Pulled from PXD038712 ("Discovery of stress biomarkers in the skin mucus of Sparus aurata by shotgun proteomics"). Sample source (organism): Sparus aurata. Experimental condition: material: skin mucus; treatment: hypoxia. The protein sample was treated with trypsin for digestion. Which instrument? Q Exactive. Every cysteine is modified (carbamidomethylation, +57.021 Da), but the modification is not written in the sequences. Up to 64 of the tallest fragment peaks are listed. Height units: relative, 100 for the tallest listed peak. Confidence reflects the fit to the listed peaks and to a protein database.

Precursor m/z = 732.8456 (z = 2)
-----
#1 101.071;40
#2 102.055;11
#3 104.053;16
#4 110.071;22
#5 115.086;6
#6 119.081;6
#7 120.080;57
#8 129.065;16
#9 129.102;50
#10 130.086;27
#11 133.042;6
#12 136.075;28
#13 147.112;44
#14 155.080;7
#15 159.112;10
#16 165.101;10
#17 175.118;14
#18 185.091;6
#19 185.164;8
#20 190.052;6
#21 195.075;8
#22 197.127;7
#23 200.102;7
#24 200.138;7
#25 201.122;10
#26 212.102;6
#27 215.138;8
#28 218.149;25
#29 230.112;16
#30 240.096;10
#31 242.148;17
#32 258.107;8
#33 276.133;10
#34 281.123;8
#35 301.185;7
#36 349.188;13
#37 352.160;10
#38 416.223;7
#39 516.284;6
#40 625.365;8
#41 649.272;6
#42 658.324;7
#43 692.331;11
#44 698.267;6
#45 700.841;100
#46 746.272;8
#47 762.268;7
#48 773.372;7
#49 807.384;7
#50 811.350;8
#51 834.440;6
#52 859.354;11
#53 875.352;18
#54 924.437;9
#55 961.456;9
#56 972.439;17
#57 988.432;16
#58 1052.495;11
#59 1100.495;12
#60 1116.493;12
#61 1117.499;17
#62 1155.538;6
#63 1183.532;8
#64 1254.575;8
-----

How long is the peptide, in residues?
Peptide length = 12 residues.

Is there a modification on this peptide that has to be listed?
Yes. Mods: acetylation on the N-terminus and oxidation on M1.

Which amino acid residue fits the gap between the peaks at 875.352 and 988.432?
The difference is 113.080, which corresponds to leucine or isoleucine (L/I), residue mass 113.084.

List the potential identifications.
(ac)-M(ox)EDRGDLIQMAK, firm

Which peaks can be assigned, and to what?
147.112 y(1)
218.149 y(2)
349.188 y(3)
516.284 y(9) 2+
190.052 b(1)
762.268 b(6)
875.352 b(7)
988.432 b(8)
1116.493 b(9)
129.102 y(1)-H2O
130.086 y(1)-NH3
200.138 y(2)-H2O
201.122 y(2)-NH3
698.267 b(6)-CH4SO
811.350 b(7)-CH4SO
924.437 b(8)-CH4SO
1052.495 b(9)-CH4SO
1183.532 b(10)-CH4SO
1254.575 b(11)-CH4SO
700.841 precursor-CH4SO 2+
101.071 Q immonium
102.055 E immonium
104.053 M immonium